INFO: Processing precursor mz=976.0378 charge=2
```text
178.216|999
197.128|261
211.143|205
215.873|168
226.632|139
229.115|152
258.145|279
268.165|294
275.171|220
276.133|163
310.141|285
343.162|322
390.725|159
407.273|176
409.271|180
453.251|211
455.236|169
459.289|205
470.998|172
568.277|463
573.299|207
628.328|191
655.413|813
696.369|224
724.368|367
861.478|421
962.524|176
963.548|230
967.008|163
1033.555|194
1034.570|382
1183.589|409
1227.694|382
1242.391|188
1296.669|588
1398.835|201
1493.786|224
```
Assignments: 258.145 = y2-NH3+, 268.165 = internal IGP, 275.171 = y2+, 310.141 = b3+, 459.289 = y4+, 655.413 = y6+, 696.369 = a7+, 724.368 = b7+, 1183.589 = b12+, 1227.694 = y12+, 1296.669 = b13+
Assignment: PPDIMGIGPAYAIPVALQK, highly likely
Mods: none; Theoretical neutral mass: 1950.0649 Da; Mass error: -2.0 ppm; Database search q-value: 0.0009; Protein match: 3-ketoacyl-CoA thiolase, peroxisomal (ACAA1, P09110); Position in protein: 313-331; Protein's organism: Homo sapiens; Neutral mass: 1950.061 Da; Cleavage: one end was not made by the enzyme; Order not shown by the fragments: P1-D3, I4-I7, G8-A12, P14-V15, A16-L17, Q18-K19

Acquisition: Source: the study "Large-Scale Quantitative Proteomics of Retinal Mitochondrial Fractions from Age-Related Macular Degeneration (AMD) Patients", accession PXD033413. The sample analysed here came from Homo sapiens. Digestion enzyme: trypsin. These spectra were measured on Orbitrap Fusion Lumos.